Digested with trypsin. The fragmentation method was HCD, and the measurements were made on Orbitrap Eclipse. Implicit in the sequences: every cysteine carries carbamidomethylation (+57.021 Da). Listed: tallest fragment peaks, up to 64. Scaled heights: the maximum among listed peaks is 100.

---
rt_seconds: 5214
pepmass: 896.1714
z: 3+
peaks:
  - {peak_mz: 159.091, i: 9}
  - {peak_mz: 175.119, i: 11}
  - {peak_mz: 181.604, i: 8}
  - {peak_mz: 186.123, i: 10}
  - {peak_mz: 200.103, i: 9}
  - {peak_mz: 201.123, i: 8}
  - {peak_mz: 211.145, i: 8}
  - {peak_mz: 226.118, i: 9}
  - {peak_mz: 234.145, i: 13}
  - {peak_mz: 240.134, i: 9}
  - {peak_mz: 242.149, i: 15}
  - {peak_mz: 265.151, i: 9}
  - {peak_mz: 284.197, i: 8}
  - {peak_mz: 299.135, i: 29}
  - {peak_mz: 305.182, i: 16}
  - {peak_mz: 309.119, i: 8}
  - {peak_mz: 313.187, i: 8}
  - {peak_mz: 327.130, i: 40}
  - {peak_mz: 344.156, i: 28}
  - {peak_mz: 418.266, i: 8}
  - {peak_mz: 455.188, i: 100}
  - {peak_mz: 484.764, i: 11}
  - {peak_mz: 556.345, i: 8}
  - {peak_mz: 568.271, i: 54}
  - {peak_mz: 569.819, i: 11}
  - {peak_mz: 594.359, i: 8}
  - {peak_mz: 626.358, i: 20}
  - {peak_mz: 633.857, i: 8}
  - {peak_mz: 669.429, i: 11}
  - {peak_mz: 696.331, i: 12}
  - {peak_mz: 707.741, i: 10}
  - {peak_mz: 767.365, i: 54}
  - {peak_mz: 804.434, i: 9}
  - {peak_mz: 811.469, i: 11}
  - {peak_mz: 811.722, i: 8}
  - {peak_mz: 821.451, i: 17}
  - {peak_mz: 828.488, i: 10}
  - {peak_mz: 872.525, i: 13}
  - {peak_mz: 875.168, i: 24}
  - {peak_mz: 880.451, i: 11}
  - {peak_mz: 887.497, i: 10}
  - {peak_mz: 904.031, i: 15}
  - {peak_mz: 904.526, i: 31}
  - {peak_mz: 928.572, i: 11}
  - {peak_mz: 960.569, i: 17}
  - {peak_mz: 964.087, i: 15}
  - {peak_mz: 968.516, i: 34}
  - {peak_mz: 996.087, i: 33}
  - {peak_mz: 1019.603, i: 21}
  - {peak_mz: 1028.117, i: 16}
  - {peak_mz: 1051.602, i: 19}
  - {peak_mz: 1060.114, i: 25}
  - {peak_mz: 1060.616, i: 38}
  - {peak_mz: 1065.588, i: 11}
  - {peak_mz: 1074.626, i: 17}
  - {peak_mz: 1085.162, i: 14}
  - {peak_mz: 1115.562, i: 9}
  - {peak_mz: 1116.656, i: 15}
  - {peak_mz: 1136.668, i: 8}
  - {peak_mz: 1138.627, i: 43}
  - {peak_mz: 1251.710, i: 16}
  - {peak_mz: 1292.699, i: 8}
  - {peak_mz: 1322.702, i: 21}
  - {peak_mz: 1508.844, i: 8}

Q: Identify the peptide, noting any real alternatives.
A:
- [-17.0265]-QGSAQIQALGKLSGILGIFQKM[+15.9949]IASK, 99%

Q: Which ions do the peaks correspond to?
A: b5 (455.19), b6 (568.27), b8 (767.37), y10 (1138.63), b4 (327.13), y20²⁺ 13C (1060.62), y8 (968.52), y19²⁺ (996.09), y8-CH4SO (904.53), a4 (299.14), int(GSAQ) (344.16), y20²⁺ (1060.11), b14 (1322.70), y11²⁺ (626.36), y20-NH3²⁺ (1051.60), y7 (821.45), y18²⁺ (960.57), y10-CH4SO (1074.63), y3 (305.18), y20-CH4SO²⁺ (1028.12), y11 (1251.71), y21²⁺ (1116.66), y17²⁺ (904.03), int(QI) (242.15), y19-CH4SO²⁺ (964.09), y2 (234.15), b7 (696.33), y18-CH4SO²⁺ (928.57), b9 (880.45), y15²⁺ (811.47), y10²⁺ (569.82), y8²⁺ (484.76), int(GK) (186.12), y7-NH3 (804.43), int(AQ) (200.10), b4-H2O (309.12), int(AQI) (313.19), int(GIL) (284.20), y14 (1508.84), y4-NH3²⁺ (201.12), y4 (418.27), y11-CH4SO²⁺ (594.36)

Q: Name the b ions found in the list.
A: b4, b5, b6, b7, b8, b9 and b14.

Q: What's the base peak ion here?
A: The peak at m/z 455.188 is b5: the first 5 residues (QGSAQ), charge 1+.

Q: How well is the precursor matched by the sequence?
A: Calc. m/z 896.1702, error +1.3 ppm.

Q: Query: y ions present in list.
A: y2, y3, y4, y7, y8, y10, y11, y14, y15, y17, y18, y19, y20 and y21.